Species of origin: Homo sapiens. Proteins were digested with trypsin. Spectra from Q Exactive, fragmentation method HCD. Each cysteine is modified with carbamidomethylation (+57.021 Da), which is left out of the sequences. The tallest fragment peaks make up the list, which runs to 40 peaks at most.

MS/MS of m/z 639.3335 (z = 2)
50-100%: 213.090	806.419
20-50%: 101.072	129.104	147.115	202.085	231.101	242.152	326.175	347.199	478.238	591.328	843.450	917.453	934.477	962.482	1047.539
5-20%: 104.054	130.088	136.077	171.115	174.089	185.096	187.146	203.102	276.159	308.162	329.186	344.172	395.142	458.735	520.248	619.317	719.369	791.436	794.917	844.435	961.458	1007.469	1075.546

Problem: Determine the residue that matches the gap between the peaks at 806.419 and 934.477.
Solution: The gap amounts to 128.058; the matching residue is glutamine (Q) at residue mass 128.059.

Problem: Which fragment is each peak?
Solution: {"101.072": "immonium Q", "104.054": "immonium M", "129.104": "y1-H2O", "130.088": "y1-NH3", "147.115": "y1", "203.102": "a2", "213.090": "b2-H2O", "231.101": "b2", "242.152": "int LQ", "276.159": "y2", "326.175": "b3-H2O", "329.186": "y3-H2O", "347.199": "y3", "458.735": "y8-H2O^2", "478.238": "y4", "591.328": "y5", "719.369": "y6", "806.419": "y7", "917.453": "y8-NH3", "934.477": "y8", "1047.539": "y9"}

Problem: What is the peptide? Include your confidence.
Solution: {"ETLQSQLMAEK": 0.99}

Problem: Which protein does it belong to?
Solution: Myosin-9 (MYH9, P35579), residues 872 to 882.

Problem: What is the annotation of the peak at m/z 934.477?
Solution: Peak at m/z 934.477, assigned y8: the last 8 residues (QSQLMAEK), charge 1+.

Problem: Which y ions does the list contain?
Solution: y1, y2, y3, y4, y5, y6, y7, y8 and y9.